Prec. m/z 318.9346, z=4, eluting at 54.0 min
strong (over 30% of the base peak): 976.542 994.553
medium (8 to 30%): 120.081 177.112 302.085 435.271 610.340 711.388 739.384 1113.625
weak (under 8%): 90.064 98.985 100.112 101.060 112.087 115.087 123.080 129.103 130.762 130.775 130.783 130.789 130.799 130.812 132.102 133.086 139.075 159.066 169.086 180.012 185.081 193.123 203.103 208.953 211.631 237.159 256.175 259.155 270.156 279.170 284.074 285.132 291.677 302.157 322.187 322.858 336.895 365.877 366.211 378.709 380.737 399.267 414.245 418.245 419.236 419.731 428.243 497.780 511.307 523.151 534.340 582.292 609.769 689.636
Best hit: RPREAEVRFL [0.99]
Mods: none; Formula: C56H93N19O15; Calculated mass: 1271.7099 Da; Precursor mass error: -0.4 ppm; Bonds covered: 6 of 9; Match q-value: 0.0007; Source protein: Protein OS-9 (OS9, Q13438); Protein's organism: Homo sapiens; Order not shown by the fragments: R1-E4
Fragment annotation: 112.087 (Imm-R-NH3) | 120.081 (Imm-F) | 132.102 (y1) | 256.175 (int VR) | 270.156 (b4(2+)) | 279.170 (y2) | 418.245 (y3-NH3) | 419.731 (b7(2+)) | 435.271 (y3) | 497.780 (b8(2+)) | 534.340 (y4) | 610.340 (b5) | 711.388 (a6) | 739.384 (b6) | 976.542 (b8-H2O) | 994.553 (b8)

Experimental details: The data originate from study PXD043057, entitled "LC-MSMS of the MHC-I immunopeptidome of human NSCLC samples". Organism(s): Homo sapiens. Experimental condition: material: lung tumor tissue; clinical group: non-small cell lung carcinoma; extract: MHC class I immunoprecipitation (W6/32), eluted peptides. Protease digestion: not performed. The instrument used was orbitrap.